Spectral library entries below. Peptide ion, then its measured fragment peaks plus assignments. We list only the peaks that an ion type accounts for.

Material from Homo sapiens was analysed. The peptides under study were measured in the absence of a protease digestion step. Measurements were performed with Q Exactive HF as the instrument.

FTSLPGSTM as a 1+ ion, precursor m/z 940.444
* 70.065 | 330 immonium P
* 86.097 | 142 immonium L/I
* 120.081 | 281 immonium F
* 150.059 | 101 y1
* 155.081 | 284 int(PG)
* 171.076 | 54 int(TS-H2O)
* 189.087 | 140 int(TS)
* 221.128 | 60 a2
* 224.103 | 87 int(PGS-H2O)
* 233.095 | 52 y2-H2O
* 242.113 | 379 int(PGS)
* 249.123 | 129 b2
* 251.105 | 93 y2
* 320.126 | 57 y3-H2O
* 336.154 | 68 b3
* 338.138 | 62 y3
* 343.160 | 202 int(PGST)
* 377.150 | 72 y4-H2O
* 431.231 | 46 b4-H2O
* 474.200 | 144 y5-H2O
* 492.212 | 999 y5
Match probability: 0.99